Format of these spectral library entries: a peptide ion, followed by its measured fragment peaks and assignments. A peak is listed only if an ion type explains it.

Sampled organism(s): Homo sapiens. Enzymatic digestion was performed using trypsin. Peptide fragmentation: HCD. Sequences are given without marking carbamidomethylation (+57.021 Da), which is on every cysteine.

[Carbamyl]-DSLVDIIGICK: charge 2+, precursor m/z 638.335
129.10: 20 y(1)-18
130.09: 13 y(1)-17
131.05: 8 a(1)
133.04: 15 imm(C(cam))
147.11: 13 y(1)
159.04: 17 b(1)
173.13: 12 int. SL-28
201.12: 19 int. SL
215.10: 6 int. VD
228.06: 11 b(2)-18
229.12: 7 int. DI
246.07: 55 b(2)
284.20: 8 int. IIG
289.13: 11 y(2)-18
290.12: 9 y(2)-17
307.14: 100 y(2)
328.19: 11 int. LVD
331.16: 11 a(3)
341.15: 49 b(3)-18
342.20: 6 int. DII
359.16: 39 b(3)
399.22: 20 int. DIIG
415.22: 8 int. SLVD
420.23: 15 y(3)
458.23: 15 b(4)
477.25: 42 y(4)
590.33: 23 y(5)
703.42: 8 y(6)
818.45: 27 y(7)
917.51: 18 y(8)
Chance of being right: 99%

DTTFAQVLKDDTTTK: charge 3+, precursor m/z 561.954
120.08: 19 imm(F)
129.10: 22 y(1)-18
147.11: 15 y(1)
189.09: 75 a(2)
199.07: 25 b(2)-18
200.10: 14 int. AQ
217.08: 37 b(2)
221.13: 31 int. TF-28
248.16: 13 y(2)
249.12: 18 int. TF
299.17: 9 int. AQV
300.12: 31 b(3)-18
347.17: 12 int. FAQ
450.26: 20 y(4)
565.28: 11 y(5)
566.30: 17 y(10)-17(2+)
574.81: 19 y(10)(2+)
610.33: 73 y(11)(2+)
680.31: 28 y(6)
683.86: 93 y(12)(2+)
725.88: 9 y(13)-17(2+)
734.39: 100 y(13)(2+)
808.40: 37 y(7)
921.49: 45 y(8)
1020.55: 26 y(9)
1219.66: 10 y(11)
Chance of being right: 99%

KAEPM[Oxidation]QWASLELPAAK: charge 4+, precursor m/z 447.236
129.10: 20 y(1)-18
130.09: 7 y(1)-17
141.10: 8 int. PA-28
147.11: 14 y(1)
159.09: 21 imm(W)
169.10: 20 int. PA
193.62: 38 y(4)(2+)
200.14: 8 b(2)
201.12: 9 y(2)-17
218.15: 34 y(2)
240.13: 21 int. PAA
243.13: 7 int. LE
245.10: 6 int. PM[Oxidation]
289.19: 24 y(3)
329.18: 21 b(3)
373.16: 7 int. PM[Oxidation]Q
386.24: 100 y(4)
426.24: 10 b(4)
479.73: 8 b(8)(2+)
499.32: 20 y(5)
514.24: 9 b(9)-18(2+)
523.25: 6 b(9)(2+)
573.27: 9 b(5)
628.37: 15 y(6)
701.33: 17 b(6)
887.41: 8 b(7)
958.45: 10 b(8)
1027.48: 14 b(9)-18
1045.47: 11 b(9)
Chance of being right: 99%

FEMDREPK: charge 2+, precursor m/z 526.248
120.08: 100 imm(F)
129.10: 36 y(1)-18
130.09: 7 y(1)-17
147.11: 9 y(1)
226.16: 8 y(2)-18
244.17: 86 y(2)
249.12: 83 a(2)
277.12: 46 b(2)
388.19: 10 y(6)(2+)
443.71: 5 y(7)-18(2+)
452.71: 28 y(7)(2+)
529.31: 27 y(4)
532.22: 6 int. EMDR
644.34: 30 y(5)
679.29: 8 b(5)
757.36: 9 y(6)-18
775.38: 99 y(6)
780.34: 38 a(6)
808.33: 73 b(6)
886.41: 8 y(7)-18
904.42: 41 y(7)
Chance of being right: 99%